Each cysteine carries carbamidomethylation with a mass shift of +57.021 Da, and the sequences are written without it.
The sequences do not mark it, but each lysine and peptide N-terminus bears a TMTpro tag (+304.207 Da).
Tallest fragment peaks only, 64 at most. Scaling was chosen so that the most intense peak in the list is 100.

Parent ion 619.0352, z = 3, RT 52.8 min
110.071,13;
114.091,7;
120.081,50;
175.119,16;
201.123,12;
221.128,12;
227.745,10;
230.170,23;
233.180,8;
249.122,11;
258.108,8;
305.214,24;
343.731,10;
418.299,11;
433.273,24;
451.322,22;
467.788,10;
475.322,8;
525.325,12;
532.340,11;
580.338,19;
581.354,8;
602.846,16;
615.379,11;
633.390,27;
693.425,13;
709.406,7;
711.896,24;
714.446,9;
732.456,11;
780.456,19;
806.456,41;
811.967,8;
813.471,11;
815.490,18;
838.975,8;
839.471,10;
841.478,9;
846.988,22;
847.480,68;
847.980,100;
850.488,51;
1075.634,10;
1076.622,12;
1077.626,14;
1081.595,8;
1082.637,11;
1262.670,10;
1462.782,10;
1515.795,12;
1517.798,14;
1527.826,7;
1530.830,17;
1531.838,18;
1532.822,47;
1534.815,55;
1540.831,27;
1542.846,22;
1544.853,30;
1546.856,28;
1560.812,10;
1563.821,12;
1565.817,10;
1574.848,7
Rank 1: QFLSLRPEEK, 0.99
Modified residues: only the fixed ones; Elemental formula: C72[13C]14H141N17[15N]4O23; Theoretical neutral mass: 1854.0860 Da; Bond coverage: 7 of 9; Precursor neutral mass: 1854.084 Da; Residues whose order the peaks leave open: L5-R6
Ions assigned: [(120.08, "imm(F)"), (305.21, "whole tag"), (433.27, "b1"), (451.32, "y1"), (525.33, "b6(2+)"), (580.34, "b2"), (693.43, "b3"), (709.41, "y3"), (780.46, "b4"), (806.46, "y4"), (1075.63, "y6")]

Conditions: Sample organism: Homo sapiens. Conditions of this sample: material: cells. Enzymatic digestion was performed using trypsin. Fragmented using HCD.